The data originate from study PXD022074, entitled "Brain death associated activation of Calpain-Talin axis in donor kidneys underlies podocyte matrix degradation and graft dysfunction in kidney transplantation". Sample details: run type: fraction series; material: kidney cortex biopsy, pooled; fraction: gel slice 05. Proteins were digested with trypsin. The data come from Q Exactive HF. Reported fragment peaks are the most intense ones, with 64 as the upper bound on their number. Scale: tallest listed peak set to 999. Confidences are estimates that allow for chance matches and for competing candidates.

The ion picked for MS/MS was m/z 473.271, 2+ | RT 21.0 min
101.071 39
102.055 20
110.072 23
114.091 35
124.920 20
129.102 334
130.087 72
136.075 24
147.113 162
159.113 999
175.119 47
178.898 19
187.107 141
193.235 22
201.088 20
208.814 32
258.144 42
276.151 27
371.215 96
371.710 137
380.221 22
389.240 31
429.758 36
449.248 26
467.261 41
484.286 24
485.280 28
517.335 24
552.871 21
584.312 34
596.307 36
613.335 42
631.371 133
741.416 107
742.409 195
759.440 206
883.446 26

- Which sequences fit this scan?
  SVQNKLEK
Certainty: firm
Could also be: none

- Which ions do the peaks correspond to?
  147.113 [y(1)+]; 276.151 [y(2)+]; 389.240 [y(3)+]; 517.335 [y(4)+]; 631.371 [y(5)+]; 759.440 [y(6)+]; 380.221 [y(6)++]; 429.758 [y(7)++]; 187.107 [b(2)+]; 129.102 [y(1)-H2O+]; 130.087 [y(1)-NH3+]; 258.144 [y(2)-H2O+]; 741.416 [y(6)-H2O+]; 742.409 [y(6)-NH3+]; 371.215 [y(6)-H2O++]; 371.710 [y(6)-NH3++]; 159.113 [a(2)+]; 484.286 [int. QNKL]; 101.071 [imm Q]; 102.055 [imm E]

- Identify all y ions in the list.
  y1, y2, y3, y4, y5, y6 and y7.

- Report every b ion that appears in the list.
  b2.

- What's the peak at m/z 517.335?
  The m/z 517.335 peak is y(4)+, meaning the last 4 residues (KLEK), charge 1+.